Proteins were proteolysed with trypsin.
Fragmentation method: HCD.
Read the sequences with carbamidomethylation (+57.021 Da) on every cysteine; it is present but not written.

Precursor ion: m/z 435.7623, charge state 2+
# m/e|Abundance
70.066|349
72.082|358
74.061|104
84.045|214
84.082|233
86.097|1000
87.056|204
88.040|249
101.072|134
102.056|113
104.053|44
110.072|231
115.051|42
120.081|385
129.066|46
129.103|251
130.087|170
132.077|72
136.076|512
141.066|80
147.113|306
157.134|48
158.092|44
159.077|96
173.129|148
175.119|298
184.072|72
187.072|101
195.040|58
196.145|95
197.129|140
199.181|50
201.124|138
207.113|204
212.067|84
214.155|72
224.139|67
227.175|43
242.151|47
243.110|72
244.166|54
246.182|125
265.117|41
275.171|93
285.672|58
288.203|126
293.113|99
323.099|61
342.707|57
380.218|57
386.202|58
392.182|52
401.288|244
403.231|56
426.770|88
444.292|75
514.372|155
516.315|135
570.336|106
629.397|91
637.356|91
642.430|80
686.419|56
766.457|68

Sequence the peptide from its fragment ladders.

From precursor m/z 435.7623 and charge 2+, the neutral mass comes to 869.510 Da.

y ions, from the C-terminus, starting at water plus a proton (19.018):
y1 175.119: +156.101 = R
y2 288.203: +113.084 = L/I
y3 401.288: +113.085 = L/I
y4 514.372: +113.084 = L/I
y5 642.430: +128.058 = Q
From the last y ion to the intact peptide (MH+): 228.09 = a gap, perhaps M + P, or N + N

What the steps support is <228.09>QLLLR; they leave the rest open. Any L could be I.

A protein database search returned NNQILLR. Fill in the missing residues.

228.09: NN, 228.086 by calculation
Calculated mass 869.508 Da; observed 869.510 Da.

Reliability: 98%
Peak labels: 84.045 = imm Q-NH3, 86.097 = imm L/I, 87.056 = a1, 101.072 = imm Q, 158.092 = y1-NH3, 175.119 = y1, 212.067 = b2-NH3, 288.203 = y2, 401.288 = y3, 514.372 = y4, 642.430 = y5